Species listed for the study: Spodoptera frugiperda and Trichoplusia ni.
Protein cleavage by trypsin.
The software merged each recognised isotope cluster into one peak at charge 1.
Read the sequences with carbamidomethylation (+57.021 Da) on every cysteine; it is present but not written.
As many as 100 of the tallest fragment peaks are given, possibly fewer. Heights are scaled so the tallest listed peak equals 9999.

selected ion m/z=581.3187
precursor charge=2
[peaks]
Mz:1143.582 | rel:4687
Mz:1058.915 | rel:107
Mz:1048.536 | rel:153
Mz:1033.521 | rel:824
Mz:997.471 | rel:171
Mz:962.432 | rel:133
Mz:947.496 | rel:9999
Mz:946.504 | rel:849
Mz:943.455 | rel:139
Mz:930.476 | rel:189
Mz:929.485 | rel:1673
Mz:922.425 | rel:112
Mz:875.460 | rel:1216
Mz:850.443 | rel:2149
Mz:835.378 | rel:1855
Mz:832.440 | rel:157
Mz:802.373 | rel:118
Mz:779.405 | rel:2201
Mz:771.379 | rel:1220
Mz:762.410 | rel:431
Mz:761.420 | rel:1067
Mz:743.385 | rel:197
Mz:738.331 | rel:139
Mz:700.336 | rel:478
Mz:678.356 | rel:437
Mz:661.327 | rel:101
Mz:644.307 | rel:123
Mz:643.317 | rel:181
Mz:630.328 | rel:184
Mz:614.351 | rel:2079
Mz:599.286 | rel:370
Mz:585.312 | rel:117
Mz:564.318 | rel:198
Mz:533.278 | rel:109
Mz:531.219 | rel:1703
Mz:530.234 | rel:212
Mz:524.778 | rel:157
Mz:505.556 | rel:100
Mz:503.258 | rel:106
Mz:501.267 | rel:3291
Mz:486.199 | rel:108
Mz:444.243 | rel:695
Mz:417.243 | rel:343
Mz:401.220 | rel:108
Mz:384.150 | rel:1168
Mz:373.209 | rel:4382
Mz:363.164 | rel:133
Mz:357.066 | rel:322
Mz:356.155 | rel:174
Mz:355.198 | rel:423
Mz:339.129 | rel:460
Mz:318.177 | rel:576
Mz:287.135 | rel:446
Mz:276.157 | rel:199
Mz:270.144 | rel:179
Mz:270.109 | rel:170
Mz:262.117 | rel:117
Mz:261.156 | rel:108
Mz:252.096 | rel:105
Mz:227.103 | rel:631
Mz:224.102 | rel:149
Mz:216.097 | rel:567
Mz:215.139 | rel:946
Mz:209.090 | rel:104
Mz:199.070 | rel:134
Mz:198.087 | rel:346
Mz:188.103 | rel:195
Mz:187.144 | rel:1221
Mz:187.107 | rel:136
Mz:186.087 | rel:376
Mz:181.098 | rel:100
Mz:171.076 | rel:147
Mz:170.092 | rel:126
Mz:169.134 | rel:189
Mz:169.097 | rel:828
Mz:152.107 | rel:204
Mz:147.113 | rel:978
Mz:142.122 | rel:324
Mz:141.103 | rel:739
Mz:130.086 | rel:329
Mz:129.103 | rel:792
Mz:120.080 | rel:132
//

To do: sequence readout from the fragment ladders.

A precursor at m/z 581.3187 with charge 2+ means a neutral mass of 1160.623 Da.

Here is the y series, read from the C-terminus and starting from water plus a proton (19.018):
y1 147.113: +128.095 = K
y2 261.156: +114.043 = N
y3 318.177: +57.021 = G
y4 417.243: +99.066 = V
y5 564.318: +147.075 = F
y6 678.356: +114.038 = N
y7 779.405: +101.049 = T
y8 850.443: +71.038 = A
y9 947.496: +97.053 = P
y10 1048.536: +101.040 = T
From the last y ion to the whole peptide (MH+): 113.09 = L/I

The spectrum is assigned to LTPATNFVGNK, calculated mass 1160.619 Da. Caveat: nothing in these steps tells L from I.

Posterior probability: 0.99
Annotation: y1 = 147.113, y2 = 261.156, y3 = 318.177, y4 = 417.243, y5 = 564.318, y6 = 678.356, y7 = 779.405, y8 = 850.443, y9 = 947.496, y10 = 1048.536, y10 2+ = 524.778, b2 = 215.139, y1-H2O = 129.103, y1-NH3 = 130.086, y6-NH3 = 661.327, y8-H2O = 832.440, y9-H2O = 929.485, y9-NH3 = 930.476, a2 = 187.144, TPA internal = 270.144, ATN internal = 287.135, TNF internal = 363.164, PATNFV internal = 630.328, imm F = 120.080